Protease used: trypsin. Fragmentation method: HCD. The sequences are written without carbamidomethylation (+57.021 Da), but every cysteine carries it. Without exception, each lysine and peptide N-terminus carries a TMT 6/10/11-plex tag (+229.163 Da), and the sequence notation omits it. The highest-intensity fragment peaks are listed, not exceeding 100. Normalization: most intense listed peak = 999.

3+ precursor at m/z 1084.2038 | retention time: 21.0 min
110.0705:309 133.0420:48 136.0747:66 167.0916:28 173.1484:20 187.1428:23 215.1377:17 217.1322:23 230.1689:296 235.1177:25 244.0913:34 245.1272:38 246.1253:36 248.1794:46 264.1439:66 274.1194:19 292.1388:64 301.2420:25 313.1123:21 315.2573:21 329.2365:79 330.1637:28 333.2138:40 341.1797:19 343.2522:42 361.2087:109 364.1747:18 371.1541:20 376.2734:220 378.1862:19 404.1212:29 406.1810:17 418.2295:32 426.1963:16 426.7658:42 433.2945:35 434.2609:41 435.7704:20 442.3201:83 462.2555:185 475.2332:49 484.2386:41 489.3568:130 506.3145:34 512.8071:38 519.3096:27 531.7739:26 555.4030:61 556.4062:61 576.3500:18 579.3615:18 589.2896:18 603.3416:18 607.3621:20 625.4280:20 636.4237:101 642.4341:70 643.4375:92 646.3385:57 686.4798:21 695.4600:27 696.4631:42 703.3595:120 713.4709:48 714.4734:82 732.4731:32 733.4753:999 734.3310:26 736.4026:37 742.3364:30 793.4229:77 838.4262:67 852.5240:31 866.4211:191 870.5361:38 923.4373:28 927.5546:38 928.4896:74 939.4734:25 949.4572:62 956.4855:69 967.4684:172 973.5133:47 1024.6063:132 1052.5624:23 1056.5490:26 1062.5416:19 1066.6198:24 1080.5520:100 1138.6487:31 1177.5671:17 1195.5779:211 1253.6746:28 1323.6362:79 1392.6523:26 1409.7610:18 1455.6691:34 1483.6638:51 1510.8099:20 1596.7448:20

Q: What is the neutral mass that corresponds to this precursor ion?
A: In daltons, 3249.590, from (m/z − 1.00728) × 3.

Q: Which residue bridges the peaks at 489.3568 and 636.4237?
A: They sit 147.0669 apart, and that matches phenylalanine (F) (residue mass 147.0684).

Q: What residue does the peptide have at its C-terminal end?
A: Lysine, symbol K.

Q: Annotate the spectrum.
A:
376.2734  y1
489.3568  y2
636.4237  y3
733.4753  y4
870.5361  y5
435.7704  y5++
927.5546  y6
361.2087  b1
462.2555  b2
646.3385  b4
703.3595  b5
866.4211  b6
967.4684  b7
1080.5520  b8
1195.5779  b9
1323.6362  b10
1483.6638  b11
1596.7448  b12
949.4572  b7-H2O
1062.5416  b8-H2O
1177.5671  b9-H2O
333.2138  a1
434.2609  a2
838.4262  a6
939.4734  a7
1052.5624  a8
1455.6691  a11
187.1428  internal TL-CO
215.1377  internal TL
217.1322  internal PF-CO
235.1177  internal HP
244.0913  internal DQ
245.1272  internal PF
246.1253  internal CI-CO
274.1194  internal CI
292.1388  internal GHP
330.1637  internal TLD
404.1212  internal DQC
110.0705  imm. H
133.0420  imm. C(cam)
136.0747  imm. Y
230.1689  tag ion

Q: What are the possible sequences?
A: MTPSGYTLDQCIQTGVDNP[+15.9949]GHPFIK
How sure: 99%

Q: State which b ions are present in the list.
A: b1, b2, b4, b5, b6, b7, b8, b9, b10, b11 and b12.